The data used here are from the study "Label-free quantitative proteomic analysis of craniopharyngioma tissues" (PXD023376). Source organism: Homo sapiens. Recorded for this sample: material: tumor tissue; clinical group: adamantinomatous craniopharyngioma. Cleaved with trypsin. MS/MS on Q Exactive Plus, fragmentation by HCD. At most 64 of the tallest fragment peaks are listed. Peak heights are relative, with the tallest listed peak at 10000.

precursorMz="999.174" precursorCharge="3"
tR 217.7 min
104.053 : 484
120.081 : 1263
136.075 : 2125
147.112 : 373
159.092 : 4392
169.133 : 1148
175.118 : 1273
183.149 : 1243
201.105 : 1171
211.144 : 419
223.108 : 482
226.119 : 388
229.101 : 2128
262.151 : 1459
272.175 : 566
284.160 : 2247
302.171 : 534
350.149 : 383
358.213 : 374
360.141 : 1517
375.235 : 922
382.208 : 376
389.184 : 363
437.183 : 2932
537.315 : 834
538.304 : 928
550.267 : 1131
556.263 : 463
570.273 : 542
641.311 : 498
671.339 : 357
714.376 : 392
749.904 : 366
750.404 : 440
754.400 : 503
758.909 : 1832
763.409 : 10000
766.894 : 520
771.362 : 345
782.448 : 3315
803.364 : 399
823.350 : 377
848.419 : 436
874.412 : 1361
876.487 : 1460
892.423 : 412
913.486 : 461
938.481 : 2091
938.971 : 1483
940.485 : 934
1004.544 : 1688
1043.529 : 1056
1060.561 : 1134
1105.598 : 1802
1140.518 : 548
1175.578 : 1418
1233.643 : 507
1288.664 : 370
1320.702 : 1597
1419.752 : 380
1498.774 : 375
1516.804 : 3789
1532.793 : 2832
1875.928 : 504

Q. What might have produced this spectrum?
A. SYWLSTTAPIPMMPVSQTQIPQYISR, 99%

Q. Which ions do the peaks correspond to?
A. 104.053: M immonium | 136.075: Y immonium | 159.092: W immonium | 175.118: y1 | 183.149: internal PI-CO | 201.105: internal PM-CO | 211.144: internal PI | 223.108: a2 | 226.119: internal PQ | 229.101: internal PM | 262.151: y2 | 284.160: internal PVS | 302.171: internal LST | 350.149: internal YW | 358.213: y3-NH3 | 360.141: internal PMM | 375.235: y3 | 382.208: y6^2+ | 389.184: internal PQY | 437.183: b3 | 538.304: y4 | 550.267: b4 | 556.263: internal PMMPV | 570.273: internal PIPMM | 749.904: y13-H2O^2+ | 750.404: y13-NH3^2+ | 758.909: y13^2+ | 763.409: y6 | 876.487: y7 | 892.423: b8-H2O | 938.481: y16^2+ | 1004.544: y8 | 1043.529: y18^2+ | 1105.598: y9 | 1233.643: y10 | 1320.702: y11 | 1419.752: y12 | 1498.774: y13-H2O | 1516.804: y13 | 1875.928: y16

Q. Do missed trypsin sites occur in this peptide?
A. No missed cleavages.

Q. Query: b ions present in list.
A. b3 and b4.